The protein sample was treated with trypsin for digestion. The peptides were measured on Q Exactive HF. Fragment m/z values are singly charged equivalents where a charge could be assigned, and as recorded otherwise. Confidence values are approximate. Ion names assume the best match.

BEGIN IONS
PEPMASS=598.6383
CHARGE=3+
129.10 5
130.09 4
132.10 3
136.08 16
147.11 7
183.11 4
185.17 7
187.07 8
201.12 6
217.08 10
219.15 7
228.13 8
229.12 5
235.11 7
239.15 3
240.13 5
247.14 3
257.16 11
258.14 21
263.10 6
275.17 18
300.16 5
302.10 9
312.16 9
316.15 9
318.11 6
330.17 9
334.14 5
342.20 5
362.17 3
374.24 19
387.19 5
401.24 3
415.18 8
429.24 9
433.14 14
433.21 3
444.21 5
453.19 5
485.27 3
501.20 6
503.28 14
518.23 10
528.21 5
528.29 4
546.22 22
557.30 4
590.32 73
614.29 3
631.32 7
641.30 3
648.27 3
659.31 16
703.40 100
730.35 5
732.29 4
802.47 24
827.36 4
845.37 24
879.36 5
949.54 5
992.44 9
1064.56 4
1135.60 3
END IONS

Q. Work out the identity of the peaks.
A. 147.11 (y1), 275.17 (y2), 374.24 (y3), 503.28 (y4), 590.32 (y5), 703.40 (y6), 802.47 (y7), 949.54 (y8), 1064.56 (y9), 1135.60 (y10), 318.11 (b3), 433.14 (b4), 546.22 (b5), 659.31 (b6), 730.35 (b7), 845.37 (b8), 992.44 (b9), 129.10 (y1-H2O), 130.09 (y1-NH3), 257.16 (y2-H2O), 258.14 (y2-NH3), 485.27 (y4-H2O), 528.21 (b5-H2O), 641.30 (b6-H2O), 827.36 (b8-H2O), 518.23 (a5), 631.32 (a6), 183.11 (internal IS-H2O), 187.07 (internal GE), 201.12 (internal IS), 217.08 (internal SE), 219.15 (internal FV-CO), 228.13 (internal VQ), 229.12 (internal DL), 235.11 (internal DF-CO), 247.14 (internal FV), 263.10 (internal DF), 300.16 (internal IAD), 302.10 (internal GED), 312.16 (internal ISE-H2O), 316.15 (internal SEV), 330.17 (internal ISE), 334.14 (internal ADF), 342.20 (internal DLI), 362.17 (internal DFV), 415.18 (internal GEDL), 429.24 (internal VISE), 433.21 (internal ADFV), 444.21 (internal SEVQ)

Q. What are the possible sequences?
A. {"MGEDLIADFVISEVQK": "99%"}

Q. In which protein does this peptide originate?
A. Glycosyl transferase family 1 domain-containing protein (SMACR_05699, A0A8S8ZNX9), residues 262 to 277.